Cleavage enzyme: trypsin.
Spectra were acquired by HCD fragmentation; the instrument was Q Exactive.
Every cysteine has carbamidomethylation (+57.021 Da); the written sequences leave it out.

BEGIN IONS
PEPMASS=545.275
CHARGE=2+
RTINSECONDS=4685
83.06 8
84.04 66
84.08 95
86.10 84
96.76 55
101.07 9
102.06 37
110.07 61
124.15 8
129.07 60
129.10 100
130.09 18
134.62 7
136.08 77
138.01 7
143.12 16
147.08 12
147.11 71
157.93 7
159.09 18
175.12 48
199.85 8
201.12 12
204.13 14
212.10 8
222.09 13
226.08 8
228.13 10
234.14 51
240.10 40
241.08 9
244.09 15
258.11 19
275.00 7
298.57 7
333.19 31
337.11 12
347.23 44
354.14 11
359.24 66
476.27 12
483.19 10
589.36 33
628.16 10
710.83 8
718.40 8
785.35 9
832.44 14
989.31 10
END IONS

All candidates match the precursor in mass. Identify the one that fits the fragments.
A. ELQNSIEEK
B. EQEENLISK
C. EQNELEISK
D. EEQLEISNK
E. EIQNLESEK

Answer: C, EQNELEISK. For the b and y ions, the match counts are 1 for A, 5 for B, 8 for C, 1 for D and 1 for E.

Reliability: near certain
Fragment matches: 147.11 = y1 | 234.14 = y2 | 347.23 = y3 | 476.27 = y4 | 589.36 = y5 | 718.40 = y6 | 832.44 = y7 | 258.11 = b2 | 129.10 = y1-H2O | 130.09 = y1-NH3 | 240.10 = b2-H2O | 241.08 = b2-NH3 | 354.14 = b3-H2O | 483.19 = b4-H2O | 102.06 = a1 | 84.04 = imm(E-H2O) | 84.08 = imm(K-NH3) | 86.10 = imm(L/I) | 101.07 = imm(Q)